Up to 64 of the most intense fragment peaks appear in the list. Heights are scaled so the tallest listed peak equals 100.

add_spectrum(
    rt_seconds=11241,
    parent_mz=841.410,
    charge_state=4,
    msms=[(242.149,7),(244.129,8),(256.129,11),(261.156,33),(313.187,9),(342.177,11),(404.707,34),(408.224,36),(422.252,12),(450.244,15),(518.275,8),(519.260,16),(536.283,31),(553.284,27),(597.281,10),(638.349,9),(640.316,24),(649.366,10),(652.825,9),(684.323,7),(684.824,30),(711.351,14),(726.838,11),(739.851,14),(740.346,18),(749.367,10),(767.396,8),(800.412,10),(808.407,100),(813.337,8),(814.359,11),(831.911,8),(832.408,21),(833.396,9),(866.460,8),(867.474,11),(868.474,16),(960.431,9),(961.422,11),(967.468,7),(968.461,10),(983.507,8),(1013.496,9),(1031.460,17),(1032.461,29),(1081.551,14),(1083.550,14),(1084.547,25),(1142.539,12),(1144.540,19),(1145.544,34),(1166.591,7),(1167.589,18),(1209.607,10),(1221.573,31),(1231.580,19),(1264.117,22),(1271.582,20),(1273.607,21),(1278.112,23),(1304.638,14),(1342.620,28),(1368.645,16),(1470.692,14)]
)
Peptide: RYYVNTTTNETTWERPSSTPGIPASPGSHR (confidence 60%)
Measured neutral mass: 3361.611 Da
Interpreted peaks:
256.129	internal-TPG
404.707	y8++
553.284	y5+
640.316	y6+
711.351	y7+
808.407	y8+
1144.540	b19++
1221.573	b21++
1278.112	b22++

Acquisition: Species listed for the study: Callithrix jacchus and Mus musculus. Conditions of this sample: health: normal; time: adult; extract: postsynaptic density fraction. The protease here was trypsin. Measured on Q Exactive HF-X (HCD).